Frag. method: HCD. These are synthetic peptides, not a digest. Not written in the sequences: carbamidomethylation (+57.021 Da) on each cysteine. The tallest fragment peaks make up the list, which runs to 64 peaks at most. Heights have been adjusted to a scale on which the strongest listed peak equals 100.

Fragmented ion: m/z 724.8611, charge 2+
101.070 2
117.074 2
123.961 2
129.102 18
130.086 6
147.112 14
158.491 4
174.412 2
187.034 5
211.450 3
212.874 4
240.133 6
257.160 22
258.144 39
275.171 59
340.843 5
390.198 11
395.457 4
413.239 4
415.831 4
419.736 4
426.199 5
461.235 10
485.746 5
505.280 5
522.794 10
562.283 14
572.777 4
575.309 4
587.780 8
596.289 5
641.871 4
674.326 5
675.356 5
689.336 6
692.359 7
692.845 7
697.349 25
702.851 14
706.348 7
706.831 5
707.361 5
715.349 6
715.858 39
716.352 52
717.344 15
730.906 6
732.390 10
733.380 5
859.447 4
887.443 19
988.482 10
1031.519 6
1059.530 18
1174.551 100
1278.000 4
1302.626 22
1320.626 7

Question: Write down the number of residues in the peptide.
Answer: Its length is 14 residues.

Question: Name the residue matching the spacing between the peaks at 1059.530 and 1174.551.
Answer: For a gap of 115.021, the match is aspartate (D), with residue mass 115.027.

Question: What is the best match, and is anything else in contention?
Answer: TGMDRGVGLTADQK
Probability correct: 99%

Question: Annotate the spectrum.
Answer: 101.070: Imm-Q; 129.102: y1-H2O; 130.086: y1-NH3; 147.112: y1; 257.160: y2-H2O; 258.144: y2-NH3; 275.171: y2; 390.198: y3; 461.235: y4; 485.746: b10-H2O(2+); 522.794: y10(2+); 562.283: y5; 587.780: b12(2+); 689.336: a7; 715.858: precursor-H2O(2+); 716.352: precursor-NH3(2+); 717.344: b7; 732.390: y7; 859.447: a9; 887.443: b9; 988.482: b10; 1059.530: b11; 1174.551: b12; 1302.626: b13